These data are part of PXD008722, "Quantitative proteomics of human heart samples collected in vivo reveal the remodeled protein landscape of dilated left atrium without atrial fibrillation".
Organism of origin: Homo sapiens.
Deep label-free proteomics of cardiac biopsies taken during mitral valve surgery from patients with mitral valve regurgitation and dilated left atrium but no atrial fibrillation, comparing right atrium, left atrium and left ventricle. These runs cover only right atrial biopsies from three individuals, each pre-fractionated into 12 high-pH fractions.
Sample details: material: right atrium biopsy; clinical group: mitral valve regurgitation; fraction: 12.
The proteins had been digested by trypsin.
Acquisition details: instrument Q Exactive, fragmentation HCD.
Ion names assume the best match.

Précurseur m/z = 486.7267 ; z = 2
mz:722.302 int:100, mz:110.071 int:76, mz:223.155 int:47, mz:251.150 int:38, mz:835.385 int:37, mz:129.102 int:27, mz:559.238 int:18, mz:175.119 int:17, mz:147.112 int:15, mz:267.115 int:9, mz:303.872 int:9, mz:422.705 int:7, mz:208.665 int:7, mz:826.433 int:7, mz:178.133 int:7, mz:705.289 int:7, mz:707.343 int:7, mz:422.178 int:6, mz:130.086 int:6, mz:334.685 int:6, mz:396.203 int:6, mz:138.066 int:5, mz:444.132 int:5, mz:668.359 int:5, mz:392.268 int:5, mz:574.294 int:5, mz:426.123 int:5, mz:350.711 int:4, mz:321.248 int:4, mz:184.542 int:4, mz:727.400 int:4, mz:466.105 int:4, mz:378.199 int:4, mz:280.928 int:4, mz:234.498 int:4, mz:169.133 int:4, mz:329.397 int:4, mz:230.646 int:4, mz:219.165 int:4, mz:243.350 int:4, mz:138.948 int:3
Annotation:
* 110.071 = immonium H
* 175.119 = y1
* 223.155 = a2
* 251.150 = b2
* 396.203 = b3-H2O
* 422.178 = y3
* 559.238 = y4
* 722.302 = y5
* 835.385 = y6
Sequence: HLYHC[+57.0215]SR
Certainty: 99%
Other possibilities: n/a
Precursor mass error: -0.7 ppm
Protein: Rho family-interacting cell polarization regulator 1 (RIPOR1, Q6ZS17)
Neutral mass: 971.439 Da